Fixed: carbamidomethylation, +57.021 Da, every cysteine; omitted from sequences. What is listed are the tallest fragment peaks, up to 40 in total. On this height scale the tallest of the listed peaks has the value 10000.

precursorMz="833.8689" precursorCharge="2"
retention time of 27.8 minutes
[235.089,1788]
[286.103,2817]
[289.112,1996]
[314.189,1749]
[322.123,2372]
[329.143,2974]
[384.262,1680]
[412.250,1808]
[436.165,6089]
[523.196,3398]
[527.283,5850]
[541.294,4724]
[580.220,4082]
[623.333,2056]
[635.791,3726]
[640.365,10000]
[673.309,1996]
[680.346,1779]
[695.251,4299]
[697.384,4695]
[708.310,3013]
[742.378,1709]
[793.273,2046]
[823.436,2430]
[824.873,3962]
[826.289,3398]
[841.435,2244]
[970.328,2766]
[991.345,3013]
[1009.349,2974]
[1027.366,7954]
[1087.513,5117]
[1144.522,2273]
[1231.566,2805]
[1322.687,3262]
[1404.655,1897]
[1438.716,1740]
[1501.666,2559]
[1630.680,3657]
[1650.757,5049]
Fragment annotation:
y2+ +SE 235.089
y3+ +S 322.123
y5+ +GG 436.165
y6+ +S 523.196
y7+ +G 580.220
y8+ +D 695.251
y9+ +M 826.289
y11+ +GS 970.328
y12+ +G 1027.366
b4+ 412.250
b5+ +D 527.283
b6+ +L 640.365
b7+ +G 697.384
b9+ +GS 841.435
b11+ +MD 1087.513
b12+ +G 1144.522
b13+ +S 1231.566
y12-H2O+ 1009.349
b6-NH3+ 623.333
b9-H2O+ 823.436
b17-H2O+ 1501.666
prec-H2O++ 824.873
internal SGGS 289.112
internal VND 329.143
Best candidate: VVVNDLGGSMDGSGGSSE [99%]
Mods: none
Elemental formula: C65H107N19O30S
Monoisotopic mass: 1665.7152 Da
Precursor error: +4.8 ppm
Backbone bonds with an ion: 11 of 17
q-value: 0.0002
Cleavage: one end was not made by the enzyme
Order taken from the database: V1-N4, G8-S9, S17-E18

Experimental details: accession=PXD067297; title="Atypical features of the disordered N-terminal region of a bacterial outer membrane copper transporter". Biological source: Caulobacter vibrioides NA1000. The sample: strain: NA1000; medium: PYE. Proteins were cut into peptides with trypsin. Measured on timsTOF Pro.